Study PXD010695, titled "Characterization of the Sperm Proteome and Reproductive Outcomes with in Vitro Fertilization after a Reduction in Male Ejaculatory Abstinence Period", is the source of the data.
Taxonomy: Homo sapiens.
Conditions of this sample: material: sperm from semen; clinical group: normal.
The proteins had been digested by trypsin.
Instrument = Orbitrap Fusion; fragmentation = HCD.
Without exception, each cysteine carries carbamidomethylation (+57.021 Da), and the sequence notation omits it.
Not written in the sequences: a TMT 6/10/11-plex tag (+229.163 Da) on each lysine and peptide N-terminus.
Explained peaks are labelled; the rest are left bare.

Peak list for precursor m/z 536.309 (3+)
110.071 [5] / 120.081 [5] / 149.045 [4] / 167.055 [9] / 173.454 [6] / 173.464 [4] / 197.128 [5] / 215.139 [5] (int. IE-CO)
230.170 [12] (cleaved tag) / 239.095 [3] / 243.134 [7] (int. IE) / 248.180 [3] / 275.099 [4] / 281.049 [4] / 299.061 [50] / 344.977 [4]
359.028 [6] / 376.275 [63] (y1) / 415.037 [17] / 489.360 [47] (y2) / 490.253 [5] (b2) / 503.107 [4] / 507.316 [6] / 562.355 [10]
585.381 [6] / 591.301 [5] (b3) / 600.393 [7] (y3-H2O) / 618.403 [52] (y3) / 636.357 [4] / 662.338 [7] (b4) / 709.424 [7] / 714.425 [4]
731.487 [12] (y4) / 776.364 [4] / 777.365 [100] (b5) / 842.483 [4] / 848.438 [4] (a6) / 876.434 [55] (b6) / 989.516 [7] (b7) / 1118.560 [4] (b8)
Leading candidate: EMTADVIELK 99%
Modified residues: only the fixed ones | Formula: C65[13C]8H125N13[15N]2O22S | Share of listed intensity explained: 69% | Bond coverage: 8 of 9 | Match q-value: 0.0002 | Taxon: Homo sapiens | Measured neutral mass: 1605.905 Da | Residues the ladder does not order: E1-M2